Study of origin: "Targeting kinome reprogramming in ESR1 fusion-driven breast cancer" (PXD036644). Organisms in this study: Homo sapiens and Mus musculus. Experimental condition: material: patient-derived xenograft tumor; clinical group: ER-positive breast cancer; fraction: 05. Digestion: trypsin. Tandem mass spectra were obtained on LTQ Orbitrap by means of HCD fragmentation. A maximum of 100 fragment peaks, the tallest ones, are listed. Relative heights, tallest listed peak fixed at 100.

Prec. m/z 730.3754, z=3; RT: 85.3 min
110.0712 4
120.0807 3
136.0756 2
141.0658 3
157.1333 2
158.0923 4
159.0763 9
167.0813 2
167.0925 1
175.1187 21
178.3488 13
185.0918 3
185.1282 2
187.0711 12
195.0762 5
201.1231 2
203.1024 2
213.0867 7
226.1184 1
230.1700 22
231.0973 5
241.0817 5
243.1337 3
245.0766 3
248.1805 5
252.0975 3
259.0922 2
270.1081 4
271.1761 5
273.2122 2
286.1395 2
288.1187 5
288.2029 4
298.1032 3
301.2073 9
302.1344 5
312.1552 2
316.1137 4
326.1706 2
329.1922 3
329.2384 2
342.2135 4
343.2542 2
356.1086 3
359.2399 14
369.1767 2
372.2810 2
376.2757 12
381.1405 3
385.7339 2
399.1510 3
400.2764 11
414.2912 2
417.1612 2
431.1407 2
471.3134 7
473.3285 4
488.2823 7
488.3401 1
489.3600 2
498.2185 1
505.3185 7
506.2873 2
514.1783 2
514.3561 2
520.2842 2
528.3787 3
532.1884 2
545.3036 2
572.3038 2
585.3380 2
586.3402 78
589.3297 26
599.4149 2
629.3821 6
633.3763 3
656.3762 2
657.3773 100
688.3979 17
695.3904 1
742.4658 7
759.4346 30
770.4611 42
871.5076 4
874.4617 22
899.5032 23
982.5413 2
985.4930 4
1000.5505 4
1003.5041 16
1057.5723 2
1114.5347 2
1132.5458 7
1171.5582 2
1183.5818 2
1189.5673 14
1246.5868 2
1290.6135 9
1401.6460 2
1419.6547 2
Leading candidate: [TMT6plex]-AVADALETGEEDAVTEALR (confident, 99%)
Modified residues: a TMT 6/10/11-plex tag on the N-terminus
Molecular formula: C89[13C]4H154N23[15N]O36
Error: -0.8 ppm
Source protein: Chaperone Ric-8A (Ric8a, Q3TIR3)
Location: 5-23
Residues the ladder does not order: none
Peak assignments: 175.1187 = y1, 288.2029 = y2, 359.2399 = y3, 488.2823 = y4, 589.3297 = y5, 688.3979 = y6, 759.4346 = y7, 874.4617 = y8, 1003.5041 = y9, 1132.5458 = y10, 1189.5673 = y11, 1290.6135 = y12, 1419.6547 = y13, 301.2073 = b1, 400.2764 = b2, 471.3134 = b3, 586.3402 = b4, 657.3773 = b5, 770.4611 = b6, 899.5032 = b7, 1000.5505 = b8, 1057.5723 = b9, 158.0923 = y1-NH3, 271.1761 = y2-NH3, 342.2135 = y3-NH3, 572.3038 = y5-NH3, 985.4930 = y9-H2O, 1114.5347 = y10-H2O, 1171.5582 = y11-H2O, 1401.6460 = y13-H2O, 982.5413 = b8-H2O, 273.2122 = a1, 372.2810 = a2, 629.3821 = a5, 742.4658 = a6, 871.5076 = a7, 141.0658 = int TG-H2O, 157.1333 = int AL-CO, 159.0763 = int TG, 185.1282 = int AL, 187.0711 = int AD, 201.1231 = int VT, 203.1024 = int ET-CO, 213.0867 = int ET-H2O, 231.0973 = int ET, 241.0817 = int EE-H2O, 243.1337 = int LE, 245.0766 = int ED, 259.0922 = int EE, 270.1081 = int ETG-H2O, 286.1395 = int VAD, 288.1187 = int ETG, 298.1032 = int GEE-H2O, 302.1344 = int TEA, 316.1137 = int GEE, 417.1612 = int ETGE, 431.1407 = int GEED, 230.1700 = intact tag